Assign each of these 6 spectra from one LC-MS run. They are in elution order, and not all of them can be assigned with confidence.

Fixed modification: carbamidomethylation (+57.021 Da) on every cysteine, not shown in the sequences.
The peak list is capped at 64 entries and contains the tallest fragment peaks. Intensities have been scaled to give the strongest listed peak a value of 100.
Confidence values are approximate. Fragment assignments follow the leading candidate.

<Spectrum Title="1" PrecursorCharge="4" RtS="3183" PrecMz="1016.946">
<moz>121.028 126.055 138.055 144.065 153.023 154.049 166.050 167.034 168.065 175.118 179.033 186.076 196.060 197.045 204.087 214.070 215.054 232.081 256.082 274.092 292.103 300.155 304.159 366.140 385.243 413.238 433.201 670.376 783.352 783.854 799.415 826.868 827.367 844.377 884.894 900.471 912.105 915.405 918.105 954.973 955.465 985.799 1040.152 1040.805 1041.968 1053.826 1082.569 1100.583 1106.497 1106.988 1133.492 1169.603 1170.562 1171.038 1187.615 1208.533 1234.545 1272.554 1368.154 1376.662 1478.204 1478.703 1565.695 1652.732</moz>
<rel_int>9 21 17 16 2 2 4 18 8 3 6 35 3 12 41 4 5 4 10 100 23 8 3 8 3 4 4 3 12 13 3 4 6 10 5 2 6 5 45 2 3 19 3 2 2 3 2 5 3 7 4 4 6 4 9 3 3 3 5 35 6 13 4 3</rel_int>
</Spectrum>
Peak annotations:
175.118	y1
304.159	y2
433.201	y3
844.377	y7
915.405	y8
1133.492	y10
1234.545	y11
1565.695	y14
783.352	y14++
1652.732	y15
826.868	y15++
1041.968	y19++
1106.497	y20++
300.155	b3
413.238	b4
670.376	b6
799.415	b7
900.471	b8
1100.583	b10
1187.615	b11
954.973	b18++
1082.569	b10-H2O
1169.603	b11-H2O
385.243	a4
138.055	oxonium HexNAc fragment
144.065	oxonium HexNAc fragment
168.065	oxonium HexNAc-2H2O
186.076	oxonium HexNAc-H2O
204.087	oxonium HexNAc
274.092	oxonium NeuAc-H2O
292.103	oxonium NeuAc
366.140	oxonium HexHexNAc
918.105	Y0+++
985.799	Y1+++
1376.662	Y0++
1478.204	Y1++
783.854	y14++ iso1
827.367	y15++ iso1
1478.703	Y1++ iso1
Peptide: IGEIKEETTVSPPHTSMAPAQDEER plus O-linked sugar of composition HexNAc2Hex2NeuAc2 (+1312.455 Da), site not determined (0.90)

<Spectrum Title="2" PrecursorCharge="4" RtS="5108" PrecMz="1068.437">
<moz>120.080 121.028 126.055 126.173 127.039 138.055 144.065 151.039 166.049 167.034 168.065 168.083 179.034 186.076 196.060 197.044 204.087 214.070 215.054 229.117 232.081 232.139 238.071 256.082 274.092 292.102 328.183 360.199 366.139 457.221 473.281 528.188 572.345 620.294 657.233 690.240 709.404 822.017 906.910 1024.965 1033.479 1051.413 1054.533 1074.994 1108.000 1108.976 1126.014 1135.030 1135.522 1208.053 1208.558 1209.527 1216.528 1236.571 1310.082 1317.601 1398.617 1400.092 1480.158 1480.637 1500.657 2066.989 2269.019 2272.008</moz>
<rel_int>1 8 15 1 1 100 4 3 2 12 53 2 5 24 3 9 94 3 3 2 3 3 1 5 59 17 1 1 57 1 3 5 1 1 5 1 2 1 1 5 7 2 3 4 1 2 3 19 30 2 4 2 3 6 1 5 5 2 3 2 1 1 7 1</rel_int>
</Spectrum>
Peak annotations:
232.139	y2
360.199	y3
473.281	y4
572.345	y5
709.404	y6
1054.533	y10
229.117	b2
328.183	b3
457.221	b4
620.294	b5
138.055	oxonium HexNAc fragment
144.065	oxonium HexNAc fragment
168.065	oxonium HexNAc-2H2O
186.076	oxonium HexNAc-H2O
204.087	oxonium HexNAc
274.092	oxonium NeuAc-H2O
292.102	oxonium NeuAc
366.139	oxonium HexHexNAc
528.188	oxonium Hex2HexNAc
657.233	oxonium HexHexNAcNeuAc
1033.479	Y0++
1135.030	Y1++
1236.571	Y2++
1317.601	Y3++
1398.617	Y4++
2269.019	Y1
Peptide: DIVEYYNDSNGSHVLQGR, glycosylated (about 2205 Da of glycan, composition uncertain) (0.90)

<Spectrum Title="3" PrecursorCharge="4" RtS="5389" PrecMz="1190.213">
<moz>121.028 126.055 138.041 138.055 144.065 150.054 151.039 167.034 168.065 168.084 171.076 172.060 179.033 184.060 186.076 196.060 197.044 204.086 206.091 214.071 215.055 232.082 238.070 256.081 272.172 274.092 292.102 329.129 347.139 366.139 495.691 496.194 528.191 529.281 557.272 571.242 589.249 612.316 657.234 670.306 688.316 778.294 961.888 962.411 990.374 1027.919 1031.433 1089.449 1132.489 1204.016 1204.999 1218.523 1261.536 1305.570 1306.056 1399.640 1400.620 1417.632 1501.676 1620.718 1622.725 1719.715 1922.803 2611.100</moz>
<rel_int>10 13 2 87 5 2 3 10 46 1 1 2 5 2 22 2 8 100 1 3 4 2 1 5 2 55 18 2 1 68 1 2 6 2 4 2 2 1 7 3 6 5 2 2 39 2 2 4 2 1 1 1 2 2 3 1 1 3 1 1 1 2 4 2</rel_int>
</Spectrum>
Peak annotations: no assignments
Peptide: unknown

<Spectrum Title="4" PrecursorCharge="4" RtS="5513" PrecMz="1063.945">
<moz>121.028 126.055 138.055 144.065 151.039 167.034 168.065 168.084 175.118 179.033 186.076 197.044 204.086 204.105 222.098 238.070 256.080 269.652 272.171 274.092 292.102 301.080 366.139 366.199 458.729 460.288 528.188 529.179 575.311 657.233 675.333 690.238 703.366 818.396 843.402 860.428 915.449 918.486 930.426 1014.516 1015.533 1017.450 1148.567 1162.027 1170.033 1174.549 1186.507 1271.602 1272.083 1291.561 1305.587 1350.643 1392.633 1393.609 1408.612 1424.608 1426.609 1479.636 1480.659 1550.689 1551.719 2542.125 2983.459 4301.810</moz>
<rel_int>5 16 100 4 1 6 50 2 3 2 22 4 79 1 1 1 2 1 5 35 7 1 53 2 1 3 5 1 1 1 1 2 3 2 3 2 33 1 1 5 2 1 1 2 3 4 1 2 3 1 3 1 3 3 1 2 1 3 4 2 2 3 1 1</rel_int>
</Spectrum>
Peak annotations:
175.118	y1
460.288	y4
575.311	y5
703.366	y6
818.396	y7
915.449	y8
1014.516	y9
1174.549	y10
1305.587	y11
1392.633	y12
1479.636	y13
1550.689	y14
675.333	b6
860.428	b8
1424.608	b13
843.402	b8-NH3
930.426	b9-NH3
1017.450	b10-NH3
138.055	oxonium HexNAc fragment
144.065	oxonium HexNAc fragment
168.065	oxonium HexNAc-2H2O
186.076	oxonium HexNAc-H2O
204.086	oxonium HexNAc
274.092	oxonium NeuAc-H2O
292.102	oxonium NeuAc
366.139	oxonium HexHexNAc
528.188	oxonium Hex2HexNAc
657.233	oxonium HexHexNAcNeuAc
1170.033	Y0++
2542.125	Y1
Peptide: GLTFQQN(HexNAc4Hex5NeuAc1)ASSMCVPDQDTAIR (0.90)
Modified residues: an N-glycan of composition HexNAc4Hex5NeuAc1 on N7; Bonds covered: 13 of 20; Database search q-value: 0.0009; Residues the ladder does not order: G1-Q6, T18-I20

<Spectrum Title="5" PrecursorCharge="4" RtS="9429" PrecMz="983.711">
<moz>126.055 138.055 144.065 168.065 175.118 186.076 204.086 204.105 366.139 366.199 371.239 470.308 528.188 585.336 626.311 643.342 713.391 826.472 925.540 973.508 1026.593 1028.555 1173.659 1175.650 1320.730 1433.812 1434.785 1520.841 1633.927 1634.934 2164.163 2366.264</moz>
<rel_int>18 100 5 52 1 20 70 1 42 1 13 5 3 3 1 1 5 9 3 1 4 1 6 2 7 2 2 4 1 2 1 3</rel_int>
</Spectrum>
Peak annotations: no assignments
Peptide: unidentified

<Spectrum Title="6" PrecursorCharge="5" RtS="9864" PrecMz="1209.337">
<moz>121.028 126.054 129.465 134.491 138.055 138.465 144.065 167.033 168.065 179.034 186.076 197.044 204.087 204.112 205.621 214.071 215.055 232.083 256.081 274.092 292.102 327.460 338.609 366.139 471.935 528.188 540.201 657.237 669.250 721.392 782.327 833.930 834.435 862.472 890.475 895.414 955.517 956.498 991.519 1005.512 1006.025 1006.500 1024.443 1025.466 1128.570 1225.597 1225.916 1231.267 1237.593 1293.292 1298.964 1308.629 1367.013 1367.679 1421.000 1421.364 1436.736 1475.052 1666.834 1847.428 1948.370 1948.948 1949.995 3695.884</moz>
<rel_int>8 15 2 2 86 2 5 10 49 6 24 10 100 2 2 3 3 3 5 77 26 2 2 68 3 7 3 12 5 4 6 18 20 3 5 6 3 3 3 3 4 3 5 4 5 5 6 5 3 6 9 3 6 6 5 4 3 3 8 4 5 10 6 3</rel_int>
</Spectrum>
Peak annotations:
862.472	y7
991.519	y8
1128.570	y9
1666.834	y14
833.930	y14++
890.475	y15++
1005.512	y17++
540.201	b5
669.250	b6
782.327	b7
895.414	b8
1024.443	b9
1308.629	b12
138.055	oxonium HexNAc fragment
144.065	oxonium HexNAc fragment
168.065	oxonium HexNAc-2H2O
186.076	oxonium HexNAc-H2O
204.087	oxonium HexNAc
366.139	oxonium HexHexNAc
528.188	oxonium Hex2HexNAc
1231.267	Y0+++
1298.964	Y1+++
834.435	y14++ iso1
Peptide: ADTHDEILEGLNFNLTEIPEAQIHEGFQELLR carrying about 2351 Da of N-glycan of unsettled composition (0.90)

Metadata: Sample origin: Homo sapiens. Cleavage enzyme: trypsin. Precursors were fragmented using HCD; instrument: LTQ Orbitrap Elite.